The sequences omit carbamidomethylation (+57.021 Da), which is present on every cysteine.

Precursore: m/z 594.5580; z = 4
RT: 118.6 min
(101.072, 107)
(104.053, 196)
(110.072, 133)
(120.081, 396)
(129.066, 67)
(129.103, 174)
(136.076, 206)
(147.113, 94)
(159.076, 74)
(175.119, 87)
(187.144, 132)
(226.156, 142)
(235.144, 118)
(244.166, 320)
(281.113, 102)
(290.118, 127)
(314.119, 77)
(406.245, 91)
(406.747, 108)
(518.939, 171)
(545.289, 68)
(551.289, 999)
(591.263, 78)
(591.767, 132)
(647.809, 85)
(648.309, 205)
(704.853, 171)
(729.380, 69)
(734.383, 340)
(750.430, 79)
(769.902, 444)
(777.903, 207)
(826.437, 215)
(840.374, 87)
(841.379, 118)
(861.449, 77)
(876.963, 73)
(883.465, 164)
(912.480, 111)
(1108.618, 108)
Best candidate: TGMYVATLAGSQSPKPLMVHMR (90%)
Modifications: none; Molecular formula: C103H171N29O29S3; Theoretical neutral mass: 2374.1960 Da; Mass error: +2.9 ppm; Intensity explained: 53%; Bond coverage: 10 of 21; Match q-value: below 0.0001; Protein match: Sodium-dependent proline transporter (SLC6A7, Q99884); Protein positions: 588-609; Taxon: Homo sapiens; Neutral mass: 2374.203 Da
Fragment ions:
m/z 101.072: Imm-Q
m/z 104.053: Imm-M
m/z 110.072: Imm-H
m/z 129.066: int AG
m/z 136.076: Imm-Y
m/z 159.076: b2
m/z 175.119: y1
m/z 226.156: int PK
m/z 290.118: b3
m/z 551.289: y15^3
m/z 734.383: y13^2
m/z 769.902: y14^2
m/z 826.437: y15^2
m/z 876.963: y16^2
m/z 883.465: y7
m/z 912.480: y17^2
m/z 1108.618: y9

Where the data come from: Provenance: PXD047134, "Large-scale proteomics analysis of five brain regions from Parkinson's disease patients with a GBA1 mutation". The sample material stems from Homo sapiens. Experimental condition: material: brain tissue; clinical group: idiopathic Parkinson's disease. Protease for the digest: trypsin. Instrument used: Q Exactive HF. Fragmentation used: HCD.